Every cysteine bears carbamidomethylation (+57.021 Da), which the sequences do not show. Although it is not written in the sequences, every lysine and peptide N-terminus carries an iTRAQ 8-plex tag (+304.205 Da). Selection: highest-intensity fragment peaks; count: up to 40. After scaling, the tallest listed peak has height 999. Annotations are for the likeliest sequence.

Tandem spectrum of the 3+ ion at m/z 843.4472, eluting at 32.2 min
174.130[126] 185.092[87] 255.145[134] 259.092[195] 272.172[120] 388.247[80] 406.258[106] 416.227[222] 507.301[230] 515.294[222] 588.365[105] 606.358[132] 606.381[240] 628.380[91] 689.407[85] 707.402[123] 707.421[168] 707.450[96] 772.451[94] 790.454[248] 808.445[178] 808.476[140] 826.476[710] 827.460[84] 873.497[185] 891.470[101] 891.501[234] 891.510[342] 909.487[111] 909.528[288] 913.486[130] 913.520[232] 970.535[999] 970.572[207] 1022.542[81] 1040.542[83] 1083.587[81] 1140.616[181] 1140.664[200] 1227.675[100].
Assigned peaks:
ion	m/z
int. SP	185.092
y2-NH3	255.145
y2	272.172
b1	406.258
y4	416.227
b2	507.301
y5	515.294
b3-H2O	588.365
b3	606.381
y6	628.380
b4-H2O	689.407
b4	707.421
b5-H2O	790.454
b5	808.476
y8	826.476
b6-H2O	891.510
b6	909.528
y9	913.520
y10	970.535
b7-H2O	1022.542
b7	1040.542
y12	1140.616
y13	1227.675
Peptide: TTVTTTMSSSSGLGSPTIVGSPR
Estimated confidence: very high
Other contenders: none
Mods: only the fixed ones | Elemental formula: C98[13C]7H182N29[15N]O39S | Mass error: +3.6 ppm | Matched intensity: 69% | Cleavages seen: 16 of 22 | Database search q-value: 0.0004 | Source protein: MARVEL domain-containing protein (MYADM, A0ABI7YKD4) | Neutral mass: 2527.320 Da

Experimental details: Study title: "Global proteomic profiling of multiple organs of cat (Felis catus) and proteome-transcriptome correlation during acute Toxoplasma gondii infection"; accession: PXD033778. The sample material stems from Felis catus. The sample: time: 7 days post-infection. The digest was prepared with trypsin. The spectra were recorded on TripleTOF 5600.